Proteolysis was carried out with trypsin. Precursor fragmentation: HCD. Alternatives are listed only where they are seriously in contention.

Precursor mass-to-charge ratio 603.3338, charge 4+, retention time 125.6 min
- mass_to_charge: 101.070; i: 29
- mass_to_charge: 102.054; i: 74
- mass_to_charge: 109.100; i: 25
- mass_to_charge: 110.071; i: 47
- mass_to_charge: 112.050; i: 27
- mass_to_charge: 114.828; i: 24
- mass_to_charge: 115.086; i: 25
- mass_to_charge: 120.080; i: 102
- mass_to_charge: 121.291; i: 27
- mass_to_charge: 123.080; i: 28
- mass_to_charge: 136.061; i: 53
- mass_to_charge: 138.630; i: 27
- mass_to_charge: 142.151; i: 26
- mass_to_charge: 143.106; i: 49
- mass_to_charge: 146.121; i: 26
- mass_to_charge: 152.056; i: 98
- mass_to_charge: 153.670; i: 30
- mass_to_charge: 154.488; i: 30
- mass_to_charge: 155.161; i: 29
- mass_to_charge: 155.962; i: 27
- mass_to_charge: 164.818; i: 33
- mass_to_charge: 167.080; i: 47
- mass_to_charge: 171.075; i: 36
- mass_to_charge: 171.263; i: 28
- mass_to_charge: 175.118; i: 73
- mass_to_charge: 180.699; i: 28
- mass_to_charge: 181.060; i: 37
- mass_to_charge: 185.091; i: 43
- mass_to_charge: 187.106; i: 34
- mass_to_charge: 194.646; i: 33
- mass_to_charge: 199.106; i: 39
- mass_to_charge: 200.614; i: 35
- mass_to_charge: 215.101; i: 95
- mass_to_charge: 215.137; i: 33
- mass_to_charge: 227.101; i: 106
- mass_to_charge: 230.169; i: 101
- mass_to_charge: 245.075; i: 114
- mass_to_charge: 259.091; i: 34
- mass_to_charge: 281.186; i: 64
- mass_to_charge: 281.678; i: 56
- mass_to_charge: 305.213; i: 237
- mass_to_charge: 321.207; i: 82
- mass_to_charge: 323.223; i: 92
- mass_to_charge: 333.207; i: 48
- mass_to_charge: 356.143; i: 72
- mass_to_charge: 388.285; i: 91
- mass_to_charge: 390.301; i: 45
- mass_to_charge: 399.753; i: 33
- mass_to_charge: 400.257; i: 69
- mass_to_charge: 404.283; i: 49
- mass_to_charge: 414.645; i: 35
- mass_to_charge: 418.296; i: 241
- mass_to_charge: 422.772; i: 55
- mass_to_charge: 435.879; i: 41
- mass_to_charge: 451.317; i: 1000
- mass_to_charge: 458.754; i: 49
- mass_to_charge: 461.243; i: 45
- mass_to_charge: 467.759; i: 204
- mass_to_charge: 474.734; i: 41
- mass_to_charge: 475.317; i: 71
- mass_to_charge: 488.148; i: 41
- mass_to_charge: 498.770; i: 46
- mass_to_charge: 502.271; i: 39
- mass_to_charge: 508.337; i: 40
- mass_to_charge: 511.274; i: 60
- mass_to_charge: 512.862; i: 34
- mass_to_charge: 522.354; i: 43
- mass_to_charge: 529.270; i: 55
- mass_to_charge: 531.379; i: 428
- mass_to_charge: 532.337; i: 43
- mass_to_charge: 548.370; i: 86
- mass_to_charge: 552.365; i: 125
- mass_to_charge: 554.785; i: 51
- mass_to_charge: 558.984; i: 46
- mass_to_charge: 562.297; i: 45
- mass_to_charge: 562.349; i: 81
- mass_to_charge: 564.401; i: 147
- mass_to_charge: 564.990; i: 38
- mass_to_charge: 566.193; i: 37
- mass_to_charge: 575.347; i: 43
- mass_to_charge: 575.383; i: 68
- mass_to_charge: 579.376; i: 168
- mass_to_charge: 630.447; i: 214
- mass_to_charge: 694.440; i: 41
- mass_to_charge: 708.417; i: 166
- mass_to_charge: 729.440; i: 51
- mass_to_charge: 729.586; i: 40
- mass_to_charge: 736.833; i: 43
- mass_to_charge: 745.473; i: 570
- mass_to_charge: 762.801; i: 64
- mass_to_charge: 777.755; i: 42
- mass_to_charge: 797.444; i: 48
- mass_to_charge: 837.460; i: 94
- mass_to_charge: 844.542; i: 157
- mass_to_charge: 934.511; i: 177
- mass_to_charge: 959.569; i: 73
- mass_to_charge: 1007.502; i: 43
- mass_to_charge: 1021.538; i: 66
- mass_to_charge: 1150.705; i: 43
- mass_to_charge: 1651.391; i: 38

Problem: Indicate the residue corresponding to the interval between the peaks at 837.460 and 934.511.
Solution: Difference 97.051, in line with proline (P) (residue mass 97.053).

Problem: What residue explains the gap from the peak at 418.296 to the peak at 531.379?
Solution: The spacing comes out at 113.083. That corresponds to leucine or isoleucine (L/I), residue mass 113.084.

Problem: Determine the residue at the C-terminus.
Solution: Lysine, symbol K.

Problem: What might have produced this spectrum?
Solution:
#1 [TMTpro]-LLVDVDESTLSPEEQK[TMTpro] [0.99]

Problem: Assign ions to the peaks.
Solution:
451.317	y1+
745.473	b4+
531.379	b2+
418.296	b1+
305.213	intact tag
630.447	b3+
467.759	y5++
934.511	y5+
579.376	y2+
708.417	y3+
844.542	b5+
245.075	int DE
227.101	int PE
215.101	int VD
837.460	y4+
562.349	y2-NH3+
102.054	E immonium
959.569	b6+
356.143	int PEE
1021.538	y6+
511.274	y6++
281.678	y2-NH3++
458.754	y5-H2O++
167.080	int SP-H2O
390.301	a1+
185.091	int SP
199.106	int PE-CO
502.271	y6-H2O++
187.106	int VD-CO
259.091	int EE
215.137	int TL
101.070	Q immonium

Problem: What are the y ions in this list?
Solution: y1, y2, y3, y4, y5 and y6.

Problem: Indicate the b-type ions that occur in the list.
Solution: b1, b2, b3, b4, b5 and b6.

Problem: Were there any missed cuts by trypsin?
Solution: None were missed.